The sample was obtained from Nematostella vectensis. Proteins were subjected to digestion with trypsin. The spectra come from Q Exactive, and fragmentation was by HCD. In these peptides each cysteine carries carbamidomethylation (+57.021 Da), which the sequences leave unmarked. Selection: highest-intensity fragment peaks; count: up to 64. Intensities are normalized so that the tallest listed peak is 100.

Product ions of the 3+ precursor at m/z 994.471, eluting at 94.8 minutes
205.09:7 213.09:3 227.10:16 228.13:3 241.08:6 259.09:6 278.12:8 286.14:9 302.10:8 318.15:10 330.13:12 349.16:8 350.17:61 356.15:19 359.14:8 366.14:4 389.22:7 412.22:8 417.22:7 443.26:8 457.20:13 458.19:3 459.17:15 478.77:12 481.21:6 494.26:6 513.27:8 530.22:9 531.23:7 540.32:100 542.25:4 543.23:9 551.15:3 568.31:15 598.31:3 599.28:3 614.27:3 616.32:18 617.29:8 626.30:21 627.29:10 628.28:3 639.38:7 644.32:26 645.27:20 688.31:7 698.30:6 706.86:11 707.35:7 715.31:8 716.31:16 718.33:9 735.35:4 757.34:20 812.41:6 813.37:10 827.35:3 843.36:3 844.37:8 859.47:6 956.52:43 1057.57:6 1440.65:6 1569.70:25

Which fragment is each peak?
y4	443.26
y5 +P	540.32
y6 +V	639.38
y8 +GY	859.47
y9 +P	956.52
y9^2	478.77
y10 +T	1057.57
y13^2 +PEE	706.86
b2 +[Acetyl]-SE	259.09
b3 +A	330.13
b4 +E	459.17
b5 +A	530.22
b7 +NL	757.34
b13	1440.65
b14 +E	1569.70
b2-H2O	241.08
internal PGY	318.15
internal EPE	356.15
internal PGYV	417.22
internal PEET	457.20

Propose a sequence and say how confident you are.
- [Acetyl]-SEAEANLKPLDDDEPEETPGYVPPAQK (0.99)

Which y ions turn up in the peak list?
y4, y5, y6, y8, y9, y10 and y13.

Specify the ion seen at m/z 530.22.
The peak at m/z 530.22 belongs to b5, i.e. the first 5 residues (SEAEA), charge 1+.

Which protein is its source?
Rho GDP-dissociation inhibitor 3 (NEMVEDRAFT_v1g170702, A7SHH6), residues 2 to 28.